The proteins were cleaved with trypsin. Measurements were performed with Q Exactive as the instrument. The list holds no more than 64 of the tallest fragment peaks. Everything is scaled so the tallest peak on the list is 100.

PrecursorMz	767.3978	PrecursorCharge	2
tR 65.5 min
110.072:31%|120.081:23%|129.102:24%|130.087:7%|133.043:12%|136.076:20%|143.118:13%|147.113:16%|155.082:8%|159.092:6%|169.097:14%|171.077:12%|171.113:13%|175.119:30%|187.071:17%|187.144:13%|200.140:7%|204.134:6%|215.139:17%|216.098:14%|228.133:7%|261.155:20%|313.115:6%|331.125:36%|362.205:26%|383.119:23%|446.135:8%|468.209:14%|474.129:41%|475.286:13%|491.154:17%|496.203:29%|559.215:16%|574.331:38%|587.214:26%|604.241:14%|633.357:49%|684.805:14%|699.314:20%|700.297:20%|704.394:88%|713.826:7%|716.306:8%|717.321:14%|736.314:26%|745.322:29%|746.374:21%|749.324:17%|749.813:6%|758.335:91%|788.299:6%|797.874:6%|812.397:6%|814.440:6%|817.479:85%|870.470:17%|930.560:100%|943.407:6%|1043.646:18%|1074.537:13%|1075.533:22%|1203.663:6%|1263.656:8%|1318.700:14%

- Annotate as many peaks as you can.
  y1-H2O (129.10), y1-NH3 (130.09), C(cam) immonium (133.04), y1 (147.11), internal TL-CO (187.14), internal TL (215.14), b2 (216.10), y2 (261.16), b3-H2O (313.12), b3 (331.13), y3 (362.21), b4-NH3 (474.13), y4 (475.29), b4 (491.15), b5-NH3 (587.21), b5 (604.24), y6 (633.36), b6-H2O (699.31), b6-NH3 (700.30), y7 (704.39), b6 (717.32), b7-H2O (812.40), y8 (817.48), y9 (930.56), y10 (1043.65), y11 (1203.66), y12 (1318.70)

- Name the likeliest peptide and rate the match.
  #1 QSDC[Carbamidomethyl]IIIAGTLTNK: high